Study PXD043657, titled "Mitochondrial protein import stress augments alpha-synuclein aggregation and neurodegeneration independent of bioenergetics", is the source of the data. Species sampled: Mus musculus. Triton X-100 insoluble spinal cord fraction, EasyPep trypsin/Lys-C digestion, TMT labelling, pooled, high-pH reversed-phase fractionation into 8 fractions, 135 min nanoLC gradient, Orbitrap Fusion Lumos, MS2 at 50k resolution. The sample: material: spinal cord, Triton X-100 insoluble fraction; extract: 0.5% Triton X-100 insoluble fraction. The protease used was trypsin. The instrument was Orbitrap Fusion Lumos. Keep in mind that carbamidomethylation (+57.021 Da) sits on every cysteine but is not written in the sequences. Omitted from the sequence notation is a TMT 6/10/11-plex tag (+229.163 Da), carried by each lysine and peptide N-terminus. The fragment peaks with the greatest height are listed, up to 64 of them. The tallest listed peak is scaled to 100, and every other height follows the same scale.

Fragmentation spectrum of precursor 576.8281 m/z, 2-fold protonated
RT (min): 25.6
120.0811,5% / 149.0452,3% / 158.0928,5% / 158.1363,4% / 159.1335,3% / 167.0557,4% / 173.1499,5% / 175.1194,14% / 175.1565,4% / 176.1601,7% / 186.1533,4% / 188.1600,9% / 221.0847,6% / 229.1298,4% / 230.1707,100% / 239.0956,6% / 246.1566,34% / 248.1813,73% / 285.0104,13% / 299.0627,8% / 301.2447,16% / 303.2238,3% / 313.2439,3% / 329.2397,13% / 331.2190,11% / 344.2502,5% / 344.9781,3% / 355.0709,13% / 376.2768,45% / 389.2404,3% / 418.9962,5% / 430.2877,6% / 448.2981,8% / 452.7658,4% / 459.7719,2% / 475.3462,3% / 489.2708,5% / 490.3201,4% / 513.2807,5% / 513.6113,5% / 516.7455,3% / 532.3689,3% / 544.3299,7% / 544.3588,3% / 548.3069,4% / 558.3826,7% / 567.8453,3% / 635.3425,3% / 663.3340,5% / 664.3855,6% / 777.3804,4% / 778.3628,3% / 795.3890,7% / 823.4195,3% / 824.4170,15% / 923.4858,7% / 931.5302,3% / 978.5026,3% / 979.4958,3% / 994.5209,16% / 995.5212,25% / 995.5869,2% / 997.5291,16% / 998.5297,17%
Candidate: VCSSGGK [moderate]
Measured neutral mass: 1151.642 Da
Fragment ions: 230.1707: tag ion, 301.2447: a1, 329.2397: b1, 376.2768: y1, 489.2708: b2, 490.3201: y3, 548.3069: a3, 635.3425: a4, 663.3340: b4, 664.3855: y5, 777.3804: b6, 824.4170: y6